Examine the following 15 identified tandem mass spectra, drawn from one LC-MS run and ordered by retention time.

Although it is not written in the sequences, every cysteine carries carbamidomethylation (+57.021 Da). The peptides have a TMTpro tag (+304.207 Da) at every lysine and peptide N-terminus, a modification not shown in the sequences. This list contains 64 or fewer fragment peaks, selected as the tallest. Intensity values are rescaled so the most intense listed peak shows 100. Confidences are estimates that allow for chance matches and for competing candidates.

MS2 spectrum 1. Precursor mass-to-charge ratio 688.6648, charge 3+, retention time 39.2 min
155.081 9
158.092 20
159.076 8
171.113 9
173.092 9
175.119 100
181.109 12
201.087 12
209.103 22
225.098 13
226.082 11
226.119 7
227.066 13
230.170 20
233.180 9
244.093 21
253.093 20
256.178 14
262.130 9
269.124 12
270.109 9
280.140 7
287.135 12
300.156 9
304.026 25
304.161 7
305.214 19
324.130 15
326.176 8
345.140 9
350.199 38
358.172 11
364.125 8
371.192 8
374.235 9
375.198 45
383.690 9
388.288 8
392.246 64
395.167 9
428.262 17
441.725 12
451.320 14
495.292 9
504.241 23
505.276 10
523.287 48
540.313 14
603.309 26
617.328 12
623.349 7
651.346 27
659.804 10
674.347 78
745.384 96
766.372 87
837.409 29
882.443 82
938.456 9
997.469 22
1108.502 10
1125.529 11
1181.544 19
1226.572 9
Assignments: 175.12 is y_1 +R | 304.16 is y_2 +E | 375.20 is y_3 +A | 504.24 is y_4 +E | 603.31 is y_5 +V | 674.35 is y_6 +A | 745.38 is y_7 +A | 882.44 is y_8 +H | 441.73 is y_8^2 | 997.47 is y_9 +D | 1125.53 is y_10 +Q | 1226.57 is y_11 +T | 392.25 is b_1 +S | 523.29 is b_2 +M | 651.35 is b_3 +Q | 766.37 is b_4 +D | 837.41 is b_5 +A | 938.46 is b_6 +T | 1181.54 is b_8 +QD | 659.80 is b_9^2 +H | 158.09 is y_1-NH3 | 287.14 is y_2-NH3 | 358.17 is y_3-NH3 | 1108.50 is y_10-NH3 | 505.28 is b_2-H2O | 495.29 is a_2 | 623.35 is a_3 | 155.08 is internal-AT-H2O | 171.11 is internal-AV | 173.09 is internal-AT | 181.11 is internal-HA-CO | 201.09 is internal-EA | 209.10 is internal-HA | 225.10 is internal-DH-CO | 244.09 is internal-QD | 253.09 is internal-DH | 280.14 is internal-HAA | 300.16 is internal-AVE | 324.13 is internal-DHA | 345.14 is internal-TQD | 371.19 is internal-AAVE | 395.17 is internal-DHAA | 305.21 is tag ion
Putative peptide: SMQDATQDHAAVEAER picked at isotope +1 (99%)

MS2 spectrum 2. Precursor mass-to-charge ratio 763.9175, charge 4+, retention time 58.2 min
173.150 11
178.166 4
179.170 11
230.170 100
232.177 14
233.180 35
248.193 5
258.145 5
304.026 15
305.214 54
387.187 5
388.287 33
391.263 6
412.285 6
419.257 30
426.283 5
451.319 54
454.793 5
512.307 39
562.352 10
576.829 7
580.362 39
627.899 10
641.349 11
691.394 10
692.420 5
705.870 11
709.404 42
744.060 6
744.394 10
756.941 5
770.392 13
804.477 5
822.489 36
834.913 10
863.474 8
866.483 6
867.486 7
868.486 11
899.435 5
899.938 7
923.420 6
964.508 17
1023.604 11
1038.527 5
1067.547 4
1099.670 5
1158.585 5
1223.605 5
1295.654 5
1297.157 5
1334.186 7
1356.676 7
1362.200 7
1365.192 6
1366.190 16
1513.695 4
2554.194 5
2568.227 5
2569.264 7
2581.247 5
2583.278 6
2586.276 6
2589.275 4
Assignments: 451.32 is y_1 +K | 580.36 is y_2 +E | 709.40 is y_3 +E | 822.49 is y_4 +L | 627.90 is y_5^2 +K | 692.42 is y_6^2 +E | 756.94 is y_7^2 +E | 419.26 is b_1 +N | 426.28 is b_2^2 +K | 454.79 is b_3^2 +G | 1023.60 is b_4 +D | 512.31 is b_4^2 | 576.83 is b_5^2 +E | 641.35 is b_6^2 +E | 705.87 is b_7^2 +E | 770.39 is b_8^2 +E | 834.91 is b_9^2 +E | 899.44 is b_10^2 +E | 744.06 is b_11^3 +K | 562.35 is y_2-H2O | 691.39 is y_3-H2O | 804.48 is y_4-H2O | 391.26 is a_1 | 305.21 is tag ion | 744.39 is b_11^3 13C | 899.94 is b_10^2 13C
Putative peptide: NKGDEEEEEEKLEEK picked at isotope +1 (99%)
Source protein: Calnexin (Canx, P35565)
Position in protein: 536-550
Taxon: Rattus norvegicus

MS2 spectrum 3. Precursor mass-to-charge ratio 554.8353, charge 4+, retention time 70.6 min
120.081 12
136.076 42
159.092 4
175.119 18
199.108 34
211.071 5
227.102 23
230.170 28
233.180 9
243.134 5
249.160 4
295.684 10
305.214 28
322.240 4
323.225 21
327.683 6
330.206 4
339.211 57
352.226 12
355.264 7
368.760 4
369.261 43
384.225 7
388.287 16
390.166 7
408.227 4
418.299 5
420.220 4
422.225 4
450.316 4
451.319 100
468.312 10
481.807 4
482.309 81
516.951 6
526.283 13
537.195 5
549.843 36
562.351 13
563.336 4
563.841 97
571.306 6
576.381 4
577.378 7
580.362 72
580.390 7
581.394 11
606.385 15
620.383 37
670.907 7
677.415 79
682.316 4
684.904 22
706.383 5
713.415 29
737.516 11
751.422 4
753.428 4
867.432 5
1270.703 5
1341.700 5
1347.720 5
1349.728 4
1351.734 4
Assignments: 451.32 is y_1 +K | 580.36 is y_2 +E | 677.42 is y_3 +P | 339.21 is y_3^2 | 737.52 is b_1 +K | 369.26 is b_1^2 | 482.31 is b_3^2 +PE | 563.84 is b_4^2 +Y | 620.38 is b_5^2 +L | 684.90 is b_6^2 +E | 713.42 is b_7^2 +G | 562.35 is y_2-H2O | 563.34 is y_2-NH3 | 330.21 is y_3-H2O^2 | 199.11 is internal-PE-CO | 227.10 is internal-PE | 243.13 is internal-LE | 390.17 is internal-PEY | 136.08 is imm(Y) | 305.21 is tag ion
Putative peptide: KPEYLEGLPEK picked at isotope +1 (99%)

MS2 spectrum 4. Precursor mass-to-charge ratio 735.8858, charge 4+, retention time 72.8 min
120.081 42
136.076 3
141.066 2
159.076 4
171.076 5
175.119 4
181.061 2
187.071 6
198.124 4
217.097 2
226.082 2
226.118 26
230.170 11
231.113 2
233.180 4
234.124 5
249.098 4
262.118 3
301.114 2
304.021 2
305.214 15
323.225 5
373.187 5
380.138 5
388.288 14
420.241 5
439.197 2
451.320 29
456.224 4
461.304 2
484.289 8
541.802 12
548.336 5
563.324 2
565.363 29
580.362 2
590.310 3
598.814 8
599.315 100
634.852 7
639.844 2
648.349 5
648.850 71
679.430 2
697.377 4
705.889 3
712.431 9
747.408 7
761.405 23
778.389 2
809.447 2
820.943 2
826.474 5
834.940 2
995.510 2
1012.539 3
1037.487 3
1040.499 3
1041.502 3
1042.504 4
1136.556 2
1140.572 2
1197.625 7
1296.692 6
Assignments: 451.32 is y_1 +K | 565.36 is y_2 +N | 712.43 is y_3 +F | 826.47 is y_4 +N | 1012.54 is y_6 +GE | 420.24 is b_1 +D | 484.29 is b_3^2 +KD | 541.80 is b_4^2 +D | 1197.63 is b_5 +D | 599.32 is b_5^2 | 1296.69 is b_6 +V | 648.85 is b_6^2 | 697.38 is b_7^2 +P | 761.41 is b_8^2 +Q | 834.94 is b_9^2 +F | 548.34 is y_2-NH3 | 809.45 is y_4-NH3 | 995.51 is y_6-NH3 | 590.31 is b_5-H2O^2 | 639.84 is b_6-H2O^2 | 141.07 is internal-SA-H2O | 159.08 is internal-SA | 187.07 is internal-GE | 198.12 is internal-PQ-CO | 226.12 is internal-PQ | 234.12 is internal-NF-CO | 262.12 is internal-NF | 301.11 is internal-GEN | 373.19 is internal-PQF | 778.39 is internal-KDDD | 120.08 is imm(F) | 305.21 is tag ion
Putative peptide: DKDDDVPQFTSAGENFNK picked at isotope +1 (99%)
Source protein: Cytosol aminopeptidase (Lap3, Q68FS4)
Position in protein: 44-61
Taxon: Rattus norvegicus

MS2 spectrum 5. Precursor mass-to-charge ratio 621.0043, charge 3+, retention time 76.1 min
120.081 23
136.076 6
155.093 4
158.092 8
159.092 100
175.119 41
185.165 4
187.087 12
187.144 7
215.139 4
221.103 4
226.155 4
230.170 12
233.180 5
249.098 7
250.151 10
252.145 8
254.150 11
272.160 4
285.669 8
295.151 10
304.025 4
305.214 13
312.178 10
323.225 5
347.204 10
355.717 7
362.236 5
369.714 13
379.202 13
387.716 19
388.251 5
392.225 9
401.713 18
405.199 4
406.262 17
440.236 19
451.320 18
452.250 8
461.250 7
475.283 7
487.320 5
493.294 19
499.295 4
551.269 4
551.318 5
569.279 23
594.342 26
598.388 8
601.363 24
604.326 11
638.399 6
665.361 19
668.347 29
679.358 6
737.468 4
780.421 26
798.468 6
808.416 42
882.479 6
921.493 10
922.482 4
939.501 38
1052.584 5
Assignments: 175.12 is y_1 +R | 312.18 is y_2 +H | 440.24 is y_3 +Q | 569.28 is y_4 +E | 668.35 is y_5 +V | 882.48 is y_7 +TL | 939.50 is y_8 +G | 1052.58 is y_9 +I | 406.26 is b_1 +T | 493.29 is b_2 +S | 808.42 is b_4 +EW | 921.49 is b_5 +I | 158.09 is y_1-NH3 | 295.15 is y_2-NH3 | 551.27 is y_4-H2O | 922.48 is y_8-NH3 | 461.25 is y_8-H2O^2 | 475.28 is b_2-H2O | 604.33 is b_3-H2O | 594.34 is a_3 | 780.42 is a_4 | 187.14 is internal-TL-CO | 215.14 is internal-TL | 254.15 is internal-IGT-H2O | 272.16 is internal-IGT | 159.09 is imm(W) | 305.21 is tag ion
Putative peptide: TSEWIGTLVEQHR picked at isotope +1 (99%)

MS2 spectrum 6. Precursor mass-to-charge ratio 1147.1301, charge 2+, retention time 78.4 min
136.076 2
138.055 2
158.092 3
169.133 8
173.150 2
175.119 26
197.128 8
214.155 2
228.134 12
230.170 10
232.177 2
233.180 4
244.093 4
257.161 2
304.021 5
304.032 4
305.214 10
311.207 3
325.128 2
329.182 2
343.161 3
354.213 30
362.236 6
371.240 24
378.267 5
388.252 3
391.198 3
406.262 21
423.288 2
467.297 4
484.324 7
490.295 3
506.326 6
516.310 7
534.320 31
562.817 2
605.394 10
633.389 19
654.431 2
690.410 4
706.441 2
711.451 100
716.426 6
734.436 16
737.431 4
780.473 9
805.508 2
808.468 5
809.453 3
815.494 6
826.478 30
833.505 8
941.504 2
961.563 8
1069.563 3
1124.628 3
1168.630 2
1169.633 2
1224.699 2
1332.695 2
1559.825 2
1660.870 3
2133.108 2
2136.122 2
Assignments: 175.12 is y_1 +R | 371.24 is y_3 +PV | 484.32 is y_4 +I | 654.43 is y_6 +AV | 711.45 is y_7 +G | 826.48 is y_8 +N(+0.98) | 941.50 is y_9 +D | 1069.56 is y_10 +Q | 1168.63 is y_11 +V | 406.26 is b_1 +T | 534.32 is b_2 +Q | 633.39 is b_3 +V | 734.44 is b_4 +T | 833.51 is b_5 +V | 961.56 is b_6 +Q | 1124.63 is b_7 +Y | 158.09 is y_1-NH3 | 257.16 is y_2-NH3 | 354.21 is y_3-NH3 | 467.30 is y_4-NH3 | 809.45 is y_8-NH3 | 516.31 is b_2-H2O | 716.43 is b_4-H2O | 815.49 is b_5-H2O | 378.27 is a_1 | 506.33 is a_2 | 605.39 is a_3 | 706.44 is a_4 | 805.51 is a_5 | 169.13 is internal-PV-CO | 197.13 is internal-PV | 228.13 is internal-QV | 244.09 is internal-QD | 329.18 is internal-QVT | 343.16 is internal-VQD | 391.20 is internal-VQY | 136.08 is imm(Y) | 305.21 is tag ion | 1169.63 is y_11 13C
Putative peptide: TQVTVQYVQDN(+0.98)GAVIPVR picked at isotope +1 (90%)
Source protein: S-adenosylmethionine synthase isoform type-1 (Mat1a, P13444)
Position in protein: 183-200
Taxon: Rattus norvegicus

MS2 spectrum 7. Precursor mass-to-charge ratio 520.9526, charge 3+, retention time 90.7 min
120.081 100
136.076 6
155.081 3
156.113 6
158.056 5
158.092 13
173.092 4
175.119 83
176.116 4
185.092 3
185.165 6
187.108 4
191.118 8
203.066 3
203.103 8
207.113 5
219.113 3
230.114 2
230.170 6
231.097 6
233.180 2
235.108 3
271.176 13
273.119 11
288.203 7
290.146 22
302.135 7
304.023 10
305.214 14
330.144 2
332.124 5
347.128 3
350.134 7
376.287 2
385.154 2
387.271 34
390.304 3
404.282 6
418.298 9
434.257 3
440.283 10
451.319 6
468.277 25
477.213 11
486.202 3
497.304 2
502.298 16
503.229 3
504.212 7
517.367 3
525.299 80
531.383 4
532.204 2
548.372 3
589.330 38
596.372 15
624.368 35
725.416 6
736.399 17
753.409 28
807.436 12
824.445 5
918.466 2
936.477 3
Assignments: 175.12 is y_1 +R | 288.20 is y_2 +L | 387.27 is y_3 +V | 502.30 is y_4 +D | 589.33 is y_5 +S | 736.40 is y_6 +F | 807.44 is y_7 +A | 936.48 is y_8 +E | 468.28 is b_1 +Y | 525.30 is b_2 +G | 624.37 is b_3 +V | 753.41 is b_4 +E | 824.45 is b_5 +A | 158.09 is y_1-NH3 | 271.18 is y_2-NH3 | 918.47 is y_8-H2O | 440.28 is a_1 | 497.30 is a_2 | 596.37 is a_3 | 725.42 is a_4 | 191.12 is internal-AF-CO | 203.07 is internal-SD | 207.11 is internal-FS-CO | 219.11 is internal-AF | 235.11 is internal-FS | 302.14 is internal-SDV | 332.12 is internal-FSD-H2O | 350.13 is internal-FSD | 120.08 is imm(F) | 136.08 is imm(Y) | 305.21 is tag ion
Putative peptide: YGVEAFSDVLR picked at isotope +1 (99%)

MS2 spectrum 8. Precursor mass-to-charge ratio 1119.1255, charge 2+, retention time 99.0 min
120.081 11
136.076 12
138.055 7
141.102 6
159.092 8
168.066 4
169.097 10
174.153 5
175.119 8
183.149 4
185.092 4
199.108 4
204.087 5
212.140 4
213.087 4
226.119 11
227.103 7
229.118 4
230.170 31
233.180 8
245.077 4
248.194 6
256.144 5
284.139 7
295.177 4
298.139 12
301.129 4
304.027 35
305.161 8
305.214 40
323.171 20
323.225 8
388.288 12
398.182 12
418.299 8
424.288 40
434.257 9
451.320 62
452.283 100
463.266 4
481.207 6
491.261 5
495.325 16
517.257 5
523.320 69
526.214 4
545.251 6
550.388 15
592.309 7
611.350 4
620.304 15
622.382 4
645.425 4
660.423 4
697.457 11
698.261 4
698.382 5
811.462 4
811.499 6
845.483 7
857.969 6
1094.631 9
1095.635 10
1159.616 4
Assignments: 451.32 is y_1 +K | 550.39 is y_2 +V | 697.46 is y_3 +F | 811.50 is y_4 +N | 1094.63 is y_6 +PW | 452.28 is b_1 +F | 523.32 is b_2 +A | 845.48 is b_5 +PPQ | 424.29 is a_1 | 495.33 is a_2 | 141.10 is internal-AP-CO | 169.10 is internal-AP | 199.11 is internal-EP-CO | 226.12 is internal-PQ | 227.10 is internal-EP | 256.14 is internal-PW-CO | 284.14 is internal-PW | 298.14 is internal-PAE | 301.13 is internal-WN | 323.17 is internal-PPQ | 398.18 is internal-PWN | 491.26 is internal-PPQPA | 545.25 is internal-PWNF | 620.30 is internal-PPQPAE | 120.08 is imm(F) | 159.09 is imm(W) | 305.21 is tag ion | 1095.64 is y_6 13C
Putative peptide: FAPPQPAEPWNFVK picked at isotope +1 (99%)
Source protein: Carboxylesterase 1D (Ces1d, P16303)
Position in protein: 65-78
Taxon: Rattus norvegicus

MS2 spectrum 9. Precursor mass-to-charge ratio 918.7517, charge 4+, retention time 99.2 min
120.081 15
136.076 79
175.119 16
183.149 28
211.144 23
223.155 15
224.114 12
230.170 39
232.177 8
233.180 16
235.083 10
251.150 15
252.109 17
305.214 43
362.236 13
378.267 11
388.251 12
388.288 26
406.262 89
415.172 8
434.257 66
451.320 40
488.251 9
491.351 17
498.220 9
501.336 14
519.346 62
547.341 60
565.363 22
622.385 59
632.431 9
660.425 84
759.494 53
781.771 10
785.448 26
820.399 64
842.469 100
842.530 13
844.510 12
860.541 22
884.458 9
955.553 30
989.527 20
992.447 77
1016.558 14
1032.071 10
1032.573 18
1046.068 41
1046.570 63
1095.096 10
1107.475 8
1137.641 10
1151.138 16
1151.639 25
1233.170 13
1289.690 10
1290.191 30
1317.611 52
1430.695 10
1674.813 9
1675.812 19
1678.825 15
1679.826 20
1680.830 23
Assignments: 451.32 is y_1 +K | 565.36 is y_2 +N | 622.39 is y_3 +G | 785.45 is y_4 +Y | 842.47 is y_5 +G | 955.55 is y_6 +L | 434.26 is b_1 +E | 547.34 is b_2 +L | 660.43 is b_3 +L | 759.49 is b_4 +V | 860.54 is b_5 +T | 884.46 is b_13^2 | 989.53 is b_15^2 +PL | 1046.07 is b_16^2 +L | 1151.14 is b_18^2 +PI | 1289.69 is b_20^2 +YN | 842.53 is b_5-H2O | 406.26 is a_1 | 519.35 is a_2 | 632.43 is a_3 | 183.15 is internal-PL-CO | 211.14 is internal-PL | 223.16 is internal-HL-CO | 224.11 is internal-NH-CO | 251.15 is internal-HL | 252.11 is internal-NH | 415.17 is internal-YNH | 488.25 is internal-PIYN | 136.08 is imm(Y) | 305.21 is tag ion | 1046.57 is b_16^2 13C | 1151.64 is b_18^2 13C | 1290.19 is b_20^2 13C
Putative peptide: ELLVTYGEDTADRPLLPIYNHLGYGNK picked at isotope +2 (98%)
Source protein: Cytochrome P450 2D26 (Cyp2d26, P10634)
Position in protein: 92-118
Taxon: Rattus norvegicus

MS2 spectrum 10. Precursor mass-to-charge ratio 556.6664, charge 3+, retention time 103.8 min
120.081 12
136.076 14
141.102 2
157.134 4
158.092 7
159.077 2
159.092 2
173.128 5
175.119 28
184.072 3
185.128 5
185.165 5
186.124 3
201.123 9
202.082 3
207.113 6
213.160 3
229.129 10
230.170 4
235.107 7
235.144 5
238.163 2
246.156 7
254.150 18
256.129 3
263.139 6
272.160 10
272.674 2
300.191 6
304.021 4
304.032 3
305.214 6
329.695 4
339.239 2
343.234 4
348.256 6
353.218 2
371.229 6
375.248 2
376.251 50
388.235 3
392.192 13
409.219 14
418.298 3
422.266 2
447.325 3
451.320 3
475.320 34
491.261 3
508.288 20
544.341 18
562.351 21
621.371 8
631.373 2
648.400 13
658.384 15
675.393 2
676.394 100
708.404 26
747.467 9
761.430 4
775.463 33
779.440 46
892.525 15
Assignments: 175.12 is y_1 +R | 246.16 is y_2 +A | 409.22 is y_3 +Y | 508.29 is y_4 +V | 621.37 is y_5 +L | 708.40 is y_6 +S | 779.44 is y_7 +A | 892.53 is y_8 +I | 376.25 is b_1 +A | 475.32 is b_2 +V | 562.35 is b_3 +S | 676.39 is b_4 +N | 775.46 is b_5 +V | 158.09 is y_1-NH3 | 229.13 is y_2-NH3 | 392.19 is y_3-NH3 | 491.26 is y_4-NH3 | 761.43 is y_7-H2O | 544.34 is b_3-H2O | 658.38 is b_4-H2O | 348.26 is a_1 | 447.33 is a_2 | 648.40 is a_4 | 747.47 is a_5 | 157.13 is internal-IA-CO | 159.08 is internal-AS | 173.13 is internal-SL-CO | 184.07 is internal-SN-H2O | 185.13 is internal-IA | 185.17 is internal-VI-CO | 201.12 is internal-SL | 202.08 is internal-SN | 207.11 is internal-YA-CO | 213.16 is internal-VI | 235.11 is internal-YA | 235.14 is internal-VY-CO | 254.15 is internal-IAS-H2O | 263.14 is internal-VY | 272.16 is internal-IAS | 300.19 is internal-SLV | 371.23 is internal-VIAS | 136.08 is imm(Y) | 305.21 is tag ion
Putative peptide: AVSNVIASLVYAR picked at isotope +1 (99%)
Source protein: Cytochrome P450 2D26 (Cyp2d26, P10634)
Position in protein: 184-196
Taxon: Rattus norvegicus

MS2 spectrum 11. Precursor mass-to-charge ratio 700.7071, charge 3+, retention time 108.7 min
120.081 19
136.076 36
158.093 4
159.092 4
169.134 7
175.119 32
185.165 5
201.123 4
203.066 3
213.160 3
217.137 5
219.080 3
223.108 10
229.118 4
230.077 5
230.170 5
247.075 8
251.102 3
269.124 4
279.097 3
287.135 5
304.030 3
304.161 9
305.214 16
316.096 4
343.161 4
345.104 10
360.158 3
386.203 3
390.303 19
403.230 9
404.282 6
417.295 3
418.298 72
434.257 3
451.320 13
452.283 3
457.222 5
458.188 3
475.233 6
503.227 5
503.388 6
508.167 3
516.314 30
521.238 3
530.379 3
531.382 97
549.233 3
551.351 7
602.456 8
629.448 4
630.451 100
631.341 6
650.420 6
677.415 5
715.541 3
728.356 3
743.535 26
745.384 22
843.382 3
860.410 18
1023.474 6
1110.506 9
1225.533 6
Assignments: 175.12 is y_1 +R | 304.16 is y_2 +E | 403.23 is y_3 +V | 516.31 is y_4 +L | 631.34 is y_5 +D | 745.38 is y_6 +N | 860.41 is y_7 +D | 1023.47 is y_8 +Y | 1110.51 is y_9 +S | 1225.53 is y_10 +D | 418.30 is b_1 +I | 531.38 is b_2 +I | 630.45 is b_3 +V | 743.54 is b_4 +I | 158.09 is y_1-NH3 | 287.14 is y_2-NH3 | 386.20 is y_3-NH3 | 728.36 is y_6-NH3 | 843.38 is y_7-NH3 | 390.30 is a_1 | 503.39 is a_2 | 602.46 is a_3 | 715.54 is a_4 | 185.17 is internal-IV-CO | 201.12 is internal-DL-CO | 203.07 is internal-DS | 213.16 is internal-IV | 219.08 is internal-MD-CO | 223.11 is internal-SY-CO | 229.12 is internal-DL | 230.08 is internal-DN | 247.08 is internal-MD | 251.10 is internal-SY | 279.10 is internal-YD | 343.16 is internal-NDL | 345.10 is internal-DND | 360.16 is internal-IMD | 458.19 is internal-DNDL | 508.17 is internal-YDND | 136.08 is imm(Y) | 305.21 is tag ion
Putative peptide: IIVIMDSYDNDLVER picked at isotope +1 (99%)
Source protein: Long-chain-fatty-acid--CoA ligase 1 (Acsl1, P18163)
Position in protein: 224-238
Taxon: Rattus norvegicus

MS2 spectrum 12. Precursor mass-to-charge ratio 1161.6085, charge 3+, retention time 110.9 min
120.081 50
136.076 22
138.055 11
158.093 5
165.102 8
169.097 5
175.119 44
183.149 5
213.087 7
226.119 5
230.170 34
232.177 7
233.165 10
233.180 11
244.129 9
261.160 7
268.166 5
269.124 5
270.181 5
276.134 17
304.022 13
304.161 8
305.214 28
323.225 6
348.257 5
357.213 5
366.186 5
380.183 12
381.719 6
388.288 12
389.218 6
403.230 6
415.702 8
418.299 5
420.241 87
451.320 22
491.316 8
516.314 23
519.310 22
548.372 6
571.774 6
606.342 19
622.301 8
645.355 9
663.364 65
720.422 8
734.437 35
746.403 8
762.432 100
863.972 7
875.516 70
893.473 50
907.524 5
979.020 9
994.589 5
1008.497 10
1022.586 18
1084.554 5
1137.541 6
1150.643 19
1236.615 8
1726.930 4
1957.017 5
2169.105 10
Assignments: 175.12 is y_1 +R | 304.16 is y_2 +E | 403.23 is y_3 +V | 516.31 is y_4 +L | 645.36 is y_5 +E | 746.40 is y_6 +T | 893.47 is y_7 +F | 1008.50 is y_8 +D | 1137.54 is y_9 +E | 1236.62 is y_10 +V | 1084.55 is y_16^2 | 420.24 is b_1 +D | 519.31 is b_2 +V | 606.34 is b_3 +S | 663.36 is b_4 +G | 762.43 is b_5 +V | 875.52 is b_6 +L | 1022.59 is b_7 +F | 1150.64 is b_8 +Q | 158.09 is y_1-NH3 | 491.32 is a_2 | 734.44 is a_5 | 994.59 is a_7 | 213.09 is internal-PD | 226.12 is internal-VSG-H2O | 233.17 is internal-LF-CO | 244.13 is internal-VSG | 261.16 is internal-LF | 270.18 is internal-GVL | 276.13 is internal-FQ | 357.21 is internal-SGVL | 389.22 is internal-LFQ | 720.42 is internal-TEGK | 120.08 is imm(F) | 136.08 is imm(Y) | 305.21 is tag ion
Putative peptide: DVSGVLFQYPDTEGKVEDFTELVER picked at isotope +2 (99%)

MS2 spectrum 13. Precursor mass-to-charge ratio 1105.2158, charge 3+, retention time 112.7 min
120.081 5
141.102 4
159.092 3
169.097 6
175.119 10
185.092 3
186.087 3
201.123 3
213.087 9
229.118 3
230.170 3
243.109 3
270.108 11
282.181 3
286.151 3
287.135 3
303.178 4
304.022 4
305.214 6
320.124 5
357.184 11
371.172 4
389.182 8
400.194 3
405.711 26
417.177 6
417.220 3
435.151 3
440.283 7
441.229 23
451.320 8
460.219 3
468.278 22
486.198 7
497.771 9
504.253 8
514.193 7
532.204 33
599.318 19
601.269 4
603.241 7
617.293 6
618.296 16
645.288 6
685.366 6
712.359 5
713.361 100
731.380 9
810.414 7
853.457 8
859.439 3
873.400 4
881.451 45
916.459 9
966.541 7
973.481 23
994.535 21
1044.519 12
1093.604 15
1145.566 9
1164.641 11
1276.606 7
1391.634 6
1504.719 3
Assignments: 175.12 is y_1 +R | 303.18 is y_2 +Q | 417.22 is y_3 +N | 504.25 is y_4 +S | 618.30 is y_5 +N | 731.38 is y_6 +I | 859.44 is y_7 +Q | 916.46 is y_8 +G | 973.48 is y_9 +G | 1044.52 is y_10 +A | 1145.57 is y_11 +T | 1276.61 is y_12 +M | 1391.63 is y_13 +D | 1504.72 is y_14 +I | 468.28 is b_1 +Y | 599.32 is b_2 +M | 713.36 is b_3 +N | 810.41 is b_4 +P | 881.45 is b_5 +A | 994.54 is b_6 +I | 1093.60 is b_7 +V | 1164.64 is b_8 +A | 286.15 is y_2-NH3 | 400.19 is y_3-NH3 | 601.27 is y_5-NH3 | 357.18 is y_6-H2O^2 | 440.28 is a_1 | 685.37 is a_3 | 853.46 is a_5 | 966.54 is a_6 | 141.10 is internal-PA-CO | 169.10 is internal-PA | 185.09 is internal-PD-CO | 186.09 is internal-GQ | 201.12 is internal-DI-CO | 213.09 is internal-PD | 229.12 is internal-DI | 243.11 is internal-NQ | 270.11 is internal-PDG | 282.18 is internal-PAI | 287.14 is internal-TAGG | 320.12 is internal-DGF | 417.18 is internal-PDGF | 435.15 is internal-DGFD | 532.20 is internal-PDGFD | 645.29 is internal-PDGFDI | 120.08 is imm(F) | 305.21 is tag ion
Putative peptide: YMNPAIVAPDGFDIIDMTAGGQINSNQR picked at isotope +1 (99%)
Source protein: IQ motif containing GTPase activating protein 2 (Iqgap2, A0A8I6AM38)
Position in protein: 1108-1135
Taxon: Rattus norvegicus

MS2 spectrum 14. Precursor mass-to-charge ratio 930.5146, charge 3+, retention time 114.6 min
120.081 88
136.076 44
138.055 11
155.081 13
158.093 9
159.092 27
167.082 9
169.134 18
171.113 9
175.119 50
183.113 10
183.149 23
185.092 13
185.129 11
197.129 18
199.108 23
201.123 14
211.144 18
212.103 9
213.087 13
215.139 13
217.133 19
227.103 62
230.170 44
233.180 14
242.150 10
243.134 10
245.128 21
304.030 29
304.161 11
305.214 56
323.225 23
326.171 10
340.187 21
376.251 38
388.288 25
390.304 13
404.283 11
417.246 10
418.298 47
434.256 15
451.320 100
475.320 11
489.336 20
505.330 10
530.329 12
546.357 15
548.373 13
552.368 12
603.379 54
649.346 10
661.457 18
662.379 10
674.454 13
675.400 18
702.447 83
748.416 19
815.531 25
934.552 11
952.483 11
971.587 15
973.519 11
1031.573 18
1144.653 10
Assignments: 175.12 is y_1 +R | 304.16 is y_2 +E | 417.25 is y_3 +L | 530.33 is y_4 +L | 1031.57 is y_9 | 1144.65 is y_10 +L | 376.25 is b_1 +A | 489.34 is b_2 +I | 546.36 is b_3 +G | 603.38 is b_4 +G | 702.45 is b_5 +V | 815.53 is b_6 +I | 158.09 is y_1-NH3 | 971.59 is b_8-H2O | 674.45 is a_5 | 340.19 is internal-PEL | 305.21 is tag ion
Putative peptide: AIGGVISSPELAEDLTGTEILLER picked at isotope +2 (99%)
Source protein: Spectrin alpha chain, erythrocytic 1 (Spta1, D4A678)
Position in protein: 1305-1328
Taxon: Rattus norvegicus

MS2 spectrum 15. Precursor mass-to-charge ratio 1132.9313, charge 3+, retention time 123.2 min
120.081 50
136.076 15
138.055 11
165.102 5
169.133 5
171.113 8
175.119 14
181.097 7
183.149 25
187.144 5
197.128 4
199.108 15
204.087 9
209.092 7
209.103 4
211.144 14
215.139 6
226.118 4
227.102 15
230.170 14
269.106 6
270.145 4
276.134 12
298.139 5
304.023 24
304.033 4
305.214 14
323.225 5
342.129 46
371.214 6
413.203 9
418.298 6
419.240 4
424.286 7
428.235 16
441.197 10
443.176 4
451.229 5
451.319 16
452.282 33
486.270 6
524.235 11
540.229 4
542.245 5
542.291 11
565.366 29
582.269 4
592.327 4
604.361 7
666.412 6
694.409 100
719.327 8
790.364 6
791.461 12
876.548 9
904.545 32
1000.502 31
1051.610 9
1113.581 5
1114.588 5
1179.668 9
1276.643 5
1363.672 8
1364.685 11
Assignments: 175.12 is y_1 +R | 451.23 is y_3 +FE | 226.12 is y_3^2 | 582.27 is y_4 +M | 719.33 is y_5 +H | 790.36 is y_6 +A | 1000.50 is y_8 +PL | 1113.58 is y_9 +L | 1276.64 is y_10 +Y | 1363.67 is y_11 +S | 452.28 is b_1 +F | 565.37 is b_2 +L | 694.41 is b_3 +E | 791.46 is b_4 +P | 904.55 is b_5 +I | 1051.61 is b_6 +F | 1179.67 is b_7 +Q | 424.29 is a_1 | 666.41 is a_3 | 876.55 is a_5 | 171.11 is internal-PT-CO | 181.10 is internal-PT-H2O | 183.15 is internal-PI-CO | 187.14 is internal-TI-CO | 197.13 is internal-TI-H2O | 199.11 is internal-PT | 209.09 is internal-EP-H2O | 209.10 is internal-AH | 211.14 is internal-PI | 215.14 is internal-TI | 227.10 is internal-EP | 269.11 is internal-HM | 276.13 is internal-FQ | 342.13 is internal-PED | 419.24 is internal-PLAH | 441.20 is internal-PEDV | 443.18 is internal-TPED | 486.27 is internal-PIFQ | 540.23 is internal-PTPED | 542.25 is internal-PEDVT | 120.08 is imm(F) | 136.08 is imm(Y) | 305.21 is tag ion | 1114.59 is y_9 13C | 1364.69 is y_11 13C
Putative peptide: FLEPIFQPTPEDVTISYLPLAHMFER picked at isotope +2 (99%)
Source protein: Long-chain-fatty-acid--CoA ligase 5 (Acsl5, O88813)
Position in protein: 288-313
Taxon: Rattus norvegicus

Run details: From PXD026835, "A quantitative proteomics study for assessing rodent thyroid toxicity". organism=Rattus norvegicus. Experimental condition: strain: Wistar (RjHan:WI), male; material: liver; fraction: 2. Enzyme used for proteolysis: trypsin. Precursors were fragmented using HCD; instrument: Q Exactive HF.